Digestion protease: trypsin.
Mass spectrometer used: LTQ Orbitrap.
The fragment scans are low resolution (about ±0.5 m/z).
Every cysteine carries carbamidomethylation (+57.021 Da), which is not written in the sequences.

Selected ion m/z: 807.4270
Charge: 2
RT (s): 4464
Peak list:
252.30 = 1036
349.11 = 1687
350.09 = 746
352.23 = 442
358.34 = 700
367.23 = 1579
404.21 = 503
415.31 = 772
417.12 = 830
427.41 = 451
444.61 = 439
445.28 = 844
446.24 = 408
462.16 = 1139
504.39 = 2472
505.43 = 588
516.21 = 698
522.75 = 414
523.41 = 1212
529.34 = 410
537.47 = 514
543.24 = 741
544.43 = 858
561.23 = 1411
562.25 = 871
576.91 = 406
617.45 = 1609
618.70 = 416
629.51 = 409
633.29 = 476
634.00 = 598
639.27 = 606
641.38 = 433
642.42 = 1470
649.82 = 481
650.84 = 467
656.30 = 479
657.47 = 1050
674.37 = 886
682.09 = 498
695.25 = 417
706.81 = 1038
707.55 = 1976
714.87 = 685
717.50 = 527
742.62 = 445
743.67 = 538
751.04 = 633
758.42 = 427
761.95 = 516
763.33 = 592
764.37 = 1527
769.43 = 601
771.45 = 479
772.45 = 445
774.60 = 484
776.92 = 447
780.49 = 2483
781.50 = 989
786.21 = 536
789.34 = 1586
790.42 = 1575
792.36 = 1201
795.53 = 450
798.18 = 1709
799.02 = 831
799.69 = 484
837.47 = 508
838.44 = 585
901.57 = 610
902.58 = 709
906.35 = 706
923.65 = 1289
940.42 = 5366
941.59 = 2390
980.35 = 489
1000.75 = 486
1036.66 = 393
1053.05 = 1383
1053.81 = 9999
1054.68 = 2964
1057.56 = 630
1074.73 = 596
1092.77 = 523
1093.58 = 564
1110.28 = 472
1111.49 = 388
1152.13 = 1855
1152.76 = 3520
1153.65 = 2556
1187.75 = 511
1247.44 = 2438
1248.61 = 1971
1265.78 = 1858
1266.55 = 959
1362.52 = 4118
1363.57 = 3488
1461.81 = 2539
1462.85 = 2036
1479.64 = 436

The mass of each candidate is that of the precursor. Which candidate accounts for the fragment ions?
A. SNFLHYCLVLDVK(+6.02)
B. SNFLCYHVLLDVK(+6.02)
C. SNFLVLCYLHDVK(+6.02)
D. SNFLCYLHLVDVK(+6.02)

C

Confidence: 0.99
Ion assignments: 252.30 [y2], 367.23 [y3], 504.39 [y4], 617.45 [y5], 780.49 [y6], 940.42 [y7], 1053.81 [y8], 1152.76 [y9], 576.91 [y9^2], 1265.78 [y10], 349.11 [b3], 462.16 [b4], 561.23 [b5], 674.37 [b6], 1362.52 [b11], 1461.81 [b12], 1036.66 [y8-NH3], 445.28 [b4-NH3], 543.24 [b5-H2O], 544.43 [b5-NH3], 656.30 [b6-H2O], 657.47 [b6-NH3], 1093.58 [b9-NH3], 505.43 [y4 isotope], 781.50 [y6 isotope], 941.59 [y7 isotope], 1054.68 [y8 isotope], 1153.65 [y9 isotope], 1363.57 [b11 isotope], 1462.85 [b12 isotope]